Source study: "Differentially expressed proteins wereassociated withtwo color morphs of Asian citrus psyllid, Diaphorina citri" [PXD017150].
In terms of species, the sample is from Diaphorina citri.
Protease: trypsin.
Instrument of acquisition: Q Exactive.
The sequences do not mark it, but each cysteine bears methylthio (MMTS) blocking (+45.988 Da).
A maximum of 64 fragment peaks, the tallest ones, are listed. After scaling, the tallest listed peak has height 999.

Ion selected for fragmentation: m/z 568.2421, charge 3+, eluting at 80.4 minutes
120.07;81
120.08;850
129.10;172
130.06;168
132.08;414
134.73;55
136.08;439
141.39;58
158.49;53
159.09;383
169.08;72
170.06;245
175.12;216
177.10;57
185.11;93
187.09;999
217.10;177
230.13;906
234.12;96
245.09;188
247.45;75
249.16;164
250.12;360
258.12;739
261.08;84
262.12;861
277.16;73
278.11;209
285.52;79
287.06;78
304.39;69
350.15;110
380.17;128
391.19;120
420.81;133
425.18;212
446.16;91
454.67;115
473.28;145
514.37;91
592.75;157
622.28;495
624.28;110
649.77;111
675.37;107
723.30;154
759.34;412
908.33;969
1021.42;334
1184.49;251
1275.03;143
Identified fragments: y7 at 908.33; a2 at 230.13; internal FN at 262.12; immonium F at 120.08; b2 at 258.12; y5 at 622.28; immonium Y at 136.08; y6 at 759.34; immonium W at 159.09; internal NY-28 at 250.12; y8 at 1021.42; y9 at 1184.49; y1 at 175.12; internal FNY at 425.18; internal NY at 278.11; y9^2 at 592.75; y11^2 at 723.30; y4 at 473.28; y6^2 at 380.17; internal NYL at 391.19; y7^2 at 454.67; y10^2 at 649.77; internal FN-28 at 234.12; y7-17^2 at 446.16; internal CH at 287.06
Candidate: AWFNYLCHCQGIR
Confidence in the match: 98%
Molecular formula: C75H107N21O17S4; Calculated mass: 1701.7037 Da; Precursor mass error: +0.5 ppm; Matched intensity: 68%; Bond coverage: 9 of 12; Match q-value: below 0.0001; Species: Diaphorina citri